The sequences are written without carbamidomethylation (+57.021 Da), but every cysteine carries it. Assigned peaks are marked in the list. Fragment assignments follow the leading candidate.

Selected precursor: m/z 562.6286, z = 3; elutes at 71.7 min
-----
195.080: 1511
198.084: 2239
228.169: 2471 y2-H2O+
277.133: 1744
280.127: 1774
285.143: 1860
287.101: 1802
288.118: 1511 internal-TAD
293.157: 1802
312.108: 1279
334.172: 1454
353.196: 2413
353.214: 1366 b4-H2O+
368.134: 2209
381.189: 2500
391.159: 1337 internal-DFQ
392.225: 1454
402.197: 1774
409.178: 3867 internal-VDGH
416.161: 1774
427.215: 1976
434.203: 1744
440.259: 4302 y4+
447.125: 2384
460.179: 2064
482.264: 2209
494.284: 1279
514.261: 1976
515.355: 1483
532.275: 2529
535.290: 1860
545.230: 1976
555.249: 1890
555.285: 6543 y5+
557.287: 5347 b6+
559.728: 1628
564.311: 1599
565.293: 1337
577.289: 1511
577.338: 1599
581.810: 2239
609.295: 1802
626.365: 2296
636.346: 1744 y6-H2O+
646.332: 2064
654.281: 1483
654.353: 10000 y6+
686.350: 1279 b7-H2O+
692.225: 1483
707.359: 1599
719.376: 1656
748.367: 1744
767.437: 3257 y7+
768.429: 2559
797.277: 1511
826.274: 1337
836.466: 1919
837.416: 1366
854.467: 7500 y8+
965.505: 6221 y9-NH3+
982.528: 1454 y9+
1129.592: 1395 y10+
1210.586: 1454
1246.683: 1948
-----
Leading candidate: VGITADFQSLVDGHVK
Probability correct: 0.90
Other possibilities: none
Chemical formula: C75H120N20O24
Monoisotopic mass: 1684.8784 Da
Precursor error: -8.6 ppm
Intensity explained: 41%
Cleavages seen: 7 of 15
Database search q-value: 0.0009
Precursor neutral mass: 1684.864 Da
Residues whose order the peaks leave open: V1-D6, G13-K16

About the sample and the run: The protease here was trypsin. Instrument used: timsTOF Pro.